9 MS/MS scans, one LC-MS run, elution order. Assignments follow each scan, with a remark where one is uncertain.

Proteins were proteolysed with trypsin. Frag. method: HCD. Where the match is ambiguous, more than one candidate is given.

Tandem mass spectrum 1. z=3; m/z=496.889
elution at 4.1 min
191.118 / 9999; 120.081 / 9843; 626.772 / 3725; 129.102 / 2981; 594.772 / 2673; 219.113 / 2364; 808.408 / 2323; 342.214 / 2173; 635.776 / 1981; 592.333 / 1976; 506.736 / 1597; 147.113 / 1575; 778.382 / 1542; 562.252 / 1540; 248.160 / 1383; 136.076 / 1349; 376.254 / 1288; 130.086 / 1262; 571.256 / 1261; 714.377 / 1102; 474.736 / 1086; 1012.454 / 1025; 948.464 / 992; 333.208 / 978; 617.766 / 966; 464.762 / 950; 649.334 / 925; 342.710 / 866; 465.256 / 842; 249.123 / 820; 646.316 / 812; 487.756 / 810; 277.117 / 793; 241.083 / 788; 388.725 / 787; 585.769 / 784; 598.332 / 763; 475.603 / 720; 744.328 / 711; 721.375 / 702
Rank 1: AFEEGM[Oxidation]SETDKTK
Match probability: 0.99
Also possible: -
Assignments:
120.081 immonium F
129.102 y1-H2O
130.086 y1-NH3
147.113 y1
191.118 a2
219.113 b2
248.160 y2
249.123 internal FE-CO
277.117 internal FE
376.254 y3
474.736 y9-CH4SO(2+)
506.736 y9(2+)
562.252 y10-H2O(2+)
571.256 y10(2+)
592.333 y5
626.772 y11-H2O(2+)
635.776 y11(2+)
721.375 y6
808.408 y7
948.464 y9-CH4SO
1012.454 y9

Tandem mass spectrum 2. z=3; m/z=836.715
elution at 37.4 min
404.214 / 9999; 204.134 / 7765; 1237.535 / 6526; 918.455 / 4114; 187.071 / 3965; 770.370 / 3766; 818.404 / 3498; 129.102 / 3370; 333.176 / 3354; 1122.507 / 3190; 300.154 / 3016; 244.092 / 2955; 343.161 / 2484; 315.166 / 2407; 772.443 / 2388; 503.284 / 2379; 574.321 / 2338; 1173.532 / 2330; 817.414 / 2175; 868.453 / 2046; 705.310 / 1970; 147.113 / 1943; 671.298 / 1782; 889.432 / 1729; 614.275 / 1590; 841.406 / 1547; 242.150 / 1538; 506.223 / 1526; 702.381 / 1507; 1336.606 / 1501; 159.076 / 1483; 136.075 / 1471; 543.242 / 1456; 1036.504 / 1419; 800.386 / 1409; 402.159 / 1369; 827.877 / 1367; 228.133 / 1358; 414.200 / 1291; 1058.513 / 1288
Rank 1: DALQDAGVASDQVDGM[Oxidation]TDQAVAEGK isolated at M+1
Match probability: 0.99
Also possible: -
Assignments:
129.102 y1-H2O
147.113 y1
159.076 a2
187.071 b2
204.134 y2
228.133 internal QV
242.150 internal LQ
244.092 internal QD
300.154 b3
315.166 y3-H2O
333.176 y3
343.161 internal DQV
402.159 internal ASDQ
404.214 y4
414.200 internal DQAV
503.284 y5
543.242 b5
574.321 y6
614.275 b6
671.298 b7
702.381 y7
770.370 b8
800.386 y8-NH3
817.414 y8
841.406 b9
918.455 y9
1058.513 y11-CH4SO
1122.507 y11
1173.532 y12-CH4SO
1237.535 y12
1336.606 y13

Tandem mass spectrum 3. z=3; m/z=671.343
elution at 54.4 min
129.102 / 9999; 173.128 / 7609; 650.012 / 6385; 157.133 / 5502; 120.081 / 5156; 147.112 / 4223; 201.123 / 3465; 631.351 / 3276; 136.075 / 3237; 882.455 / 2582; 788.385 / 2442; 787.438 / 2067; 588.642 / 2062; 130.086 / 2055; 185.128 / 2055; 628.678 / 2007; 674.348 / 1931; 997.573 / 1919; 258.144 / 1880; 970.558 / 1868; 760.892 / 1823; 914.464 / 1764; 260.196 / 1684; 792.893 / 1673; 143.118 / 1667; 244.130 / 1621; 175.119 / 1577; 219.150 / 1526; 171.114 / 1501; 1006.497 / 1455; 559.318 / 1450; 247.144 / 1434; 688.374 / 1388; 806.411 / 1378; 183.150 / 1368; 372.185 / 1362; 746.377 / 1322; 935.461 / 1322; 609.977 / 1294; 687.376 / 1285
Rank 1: AIDKM[Oxidation]IVMGSKM[Dioxidation]DGNLLK
Match probability: 0.20
Also possible: AIDKM[Oxidation]IVM[Dioxidation]GSKMDGNLLK 0.15
Too few site-determining ions to place the modification firmly.
Assignments (top candidate):
129.102 y1-H2O
130.086 y1-NH3
147.112 y1
157.133 a2
185.128 b2
260.196 y2
650.012 precursor-CH4SO(3+)
688.374 b6
760.892 y14-CH4SO(2+)
787.438 b7
792.893 y14(2+)
882.455 y16-CH4SO(2+)
914.464 y16(2+)

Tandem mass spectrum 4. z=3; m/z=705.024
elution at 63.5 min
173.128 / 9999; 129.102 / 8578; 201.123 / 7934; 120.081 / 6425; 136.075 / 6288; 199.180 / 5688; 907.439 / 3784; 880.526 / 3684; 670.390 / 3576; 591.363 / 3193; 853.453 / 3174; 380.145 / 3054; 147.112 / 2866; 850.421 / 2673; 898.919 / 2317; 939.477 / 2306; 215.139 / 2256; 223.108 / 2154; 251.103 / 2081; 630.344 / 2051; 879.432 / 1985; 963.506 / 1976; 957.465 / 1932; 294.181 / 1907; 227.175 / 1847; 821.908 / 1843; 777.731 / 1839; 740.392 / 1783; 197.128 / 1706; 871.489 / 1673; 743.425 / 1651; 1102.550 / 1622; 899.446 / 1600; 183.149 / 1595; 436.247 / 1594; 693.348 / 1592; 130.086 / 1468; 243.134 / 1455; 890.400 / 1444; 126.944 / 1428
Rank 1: not identified

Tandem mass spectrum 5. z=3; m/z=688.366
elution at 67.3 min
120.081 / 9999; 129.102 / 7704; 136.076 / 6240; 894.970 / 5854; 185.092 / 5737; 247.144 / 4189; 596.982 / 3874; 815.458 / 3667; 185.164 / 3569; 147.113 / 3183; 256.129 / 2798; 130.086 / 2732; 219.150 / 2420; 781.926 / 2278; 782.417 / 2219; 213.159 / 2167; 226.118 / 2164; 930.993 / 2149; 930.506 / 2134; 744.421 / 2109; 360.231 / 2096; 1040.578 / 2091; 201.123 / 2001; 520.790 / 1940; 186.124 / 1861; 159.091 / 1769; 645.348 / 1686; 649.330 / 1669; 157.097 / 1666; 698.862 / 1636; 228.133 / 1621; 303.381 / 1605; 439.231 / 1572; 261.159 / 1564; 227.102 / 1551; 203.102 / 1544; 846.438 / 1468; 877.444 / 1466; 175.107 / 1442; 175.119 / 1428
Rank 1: TTAPEGLQEEIDKLVAGYK isolated at M+1
Match probability: 0.90
Also possible: -
Assignments:
129.102 y1-H2O
130.086 y1-NH3
136.076 immonium Y
147.113 y1
175.107 a2
185.092 b2-H2O
203.102 b2
228.133 internal VAG
256.129 b3-H2O
596.982 y16(3+)
781.926 y14(2+)
846.438 y15(2+)
894.970 y16(2+)

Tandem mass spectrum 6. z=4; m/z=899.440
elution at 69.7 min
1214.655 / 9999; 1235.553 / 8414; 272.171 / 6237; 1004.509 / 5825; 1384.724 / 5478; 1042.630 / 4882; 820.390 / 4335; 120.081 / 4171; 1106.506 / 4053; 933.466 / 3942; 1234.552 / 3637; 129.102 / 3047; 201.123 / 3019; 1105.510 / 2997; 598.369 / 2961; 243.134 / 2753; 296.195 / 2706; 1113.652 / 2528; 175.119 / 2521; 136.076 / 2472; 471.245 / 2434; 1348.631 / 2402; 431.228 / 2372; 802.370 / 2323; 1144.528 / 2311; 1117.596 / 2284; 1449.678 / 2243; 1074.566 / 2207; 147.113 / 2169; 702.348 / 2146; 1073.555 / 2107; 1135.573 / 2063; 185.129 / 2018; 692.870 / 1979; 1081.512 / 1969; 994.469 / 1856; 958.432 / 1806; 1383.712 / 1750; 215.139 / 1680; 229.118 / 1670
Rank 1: INEAEKEM[Oxidation]ETLAKESIEEANEAIALC[Carbamidomethyl]EAELAK isolated at M+2
Match probability: 0.50
Also possible: -
Assignments:
129.102 y1-H2O
147.113 y1
201.123 y2-NH3
802.370 b21(3+)
820.390 y7
933.466 y8
1004.509 y9
1081.512 b19(2+)
1117.596 y10

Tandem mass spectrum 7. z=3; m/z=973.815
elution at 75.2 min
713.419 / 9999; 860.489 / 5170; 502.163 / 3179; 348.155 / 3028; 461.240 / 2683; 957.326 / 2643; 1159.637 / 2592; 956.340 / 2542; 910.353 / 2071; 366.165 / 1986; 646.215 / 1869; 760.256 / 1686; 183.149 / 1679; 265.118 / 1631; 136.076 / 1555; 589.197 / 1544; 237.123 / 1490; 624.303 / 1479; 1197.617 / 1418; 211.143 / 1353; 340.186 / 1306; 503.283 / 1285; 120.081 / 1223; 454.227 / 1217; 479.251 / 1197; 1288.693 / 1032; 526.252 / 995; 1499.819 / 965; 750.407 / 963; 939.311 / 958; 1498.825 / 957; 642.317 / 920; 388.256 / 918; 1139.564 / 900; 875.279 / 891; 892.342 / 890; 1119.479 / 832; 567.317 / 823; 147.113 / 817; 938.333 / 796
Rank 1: TYTIYPQGC[Carbamidomethyl]YSSPLEGELFPLN[Deamidated]QLK
Match probability: 0.98
Also possible: -
Assignments:
120.081 immonium F
136.076 immonium Y
147.113 y1
183.149 internal PL-CO
211.143 internal PL
237.123 a2
265.118 b2
340.186 internal PLE
348.155 b3-H2O
366.165 b3
388.256 y3
454.227 internal PLN[Deamidated]Q
461.240 b4-H2O
479.251 b4
503.283 y4
526.252 internal PLEGE
567.317 internal PLN[Deamidated]QL
624.303 b5-H2O
642.317 b5
713.419 y6
860.489 y7
1139.564 y20(2+)
1159.637 y10
1498.825 y13
1499.819 y13 isotope

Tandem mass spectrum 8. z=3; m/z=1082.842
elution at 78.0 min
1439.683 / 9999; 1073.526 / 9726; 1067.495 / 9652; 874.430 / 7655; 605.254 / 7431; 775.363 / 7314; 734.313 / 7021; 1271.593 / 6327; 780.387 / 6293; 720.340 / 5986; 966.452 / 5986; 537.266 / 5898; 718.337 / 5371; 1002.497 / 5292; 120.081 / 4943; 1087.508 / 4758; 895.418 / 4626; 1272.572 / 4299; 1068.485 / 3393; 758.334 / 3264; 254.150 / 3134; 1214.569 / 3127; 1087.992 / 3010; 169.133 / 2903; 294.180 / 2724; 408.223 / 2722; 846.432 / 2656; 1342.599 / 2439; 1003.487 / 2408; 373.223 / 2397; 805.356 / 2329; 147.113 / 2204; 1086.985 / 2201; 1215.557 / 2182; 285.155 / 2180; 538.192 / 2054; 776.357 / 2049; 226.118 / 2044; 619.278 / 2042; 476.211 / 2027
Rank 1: AFENELGVQDPVGFWDPAGFTADGSVENFK isolated at M+3
Match probability: 0.85
Also possible: -
Assignments:
120.081 immonium F
147.113 y1
226.118 internal PAG
254.150 internal PVG
285.155 internal GVQ
294.180 y2
408.223 y3
537.266 y4
720.340 y14(2+)
780.387 y7
895.418 y8
966.452 y9
1067.495 y10
1214.569 y11
1271.593 y12
1439.683 y14

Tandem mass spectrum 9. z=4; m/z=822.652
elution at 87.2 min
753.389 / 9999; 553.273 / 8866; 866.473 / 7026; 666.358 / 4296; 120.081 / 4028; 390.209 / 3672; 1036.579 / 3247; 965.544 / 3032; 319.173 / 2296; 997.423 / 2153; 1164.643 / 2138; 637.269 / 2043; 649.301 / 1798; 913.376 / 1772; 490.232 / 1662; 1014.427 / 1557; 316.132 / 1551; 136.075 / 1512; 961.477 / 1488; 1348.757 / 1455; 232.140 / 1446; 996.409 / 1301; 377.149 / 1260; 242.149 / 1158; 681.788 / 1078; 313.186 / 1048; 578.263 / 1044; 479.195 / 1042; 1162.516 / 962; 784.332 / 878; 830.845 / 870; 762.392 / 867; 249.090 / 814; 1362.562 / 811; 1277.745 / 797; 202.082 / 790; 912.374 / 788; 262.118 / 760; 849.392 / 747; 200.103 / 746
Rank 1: M[Dioxidation]TQIMFETFNSPAM[Oxidation]YVAIQAVLSLYASGR
Match probability: 0.55
Also possible: MTQIM[Dioxidation]FETFNSPAM[Oxidation]YVAIQAVLSLYASGR 0.30
Too few site-determining ions to place the modification firmly.
Assignments (top candidate):
120.081 immonium F
136.075 immonium Y
200.103 internal QA
202.082 internal NS
232.140 y2
242.149 internal QI
262.118 internal FN
313.186 internal AIQ
316.132 internal PAM[Oxidation]
319.173 y3
390.209 y4
479.195 internal PAM[Oxidation]Y
553.273 y5
578.263 internal PAM[Oxidation]YV
637.269 b5
649.301 internal PAM[Oxidation]YVA
666.358 y6
753.389 y7
784.332 b6
866.473 y8
913.376 b7
965.544 y9
996.409 b8-H2O
1014.427 b8
1036.579 y10
1164.643 y11
1348.757 y13
1362.562 b11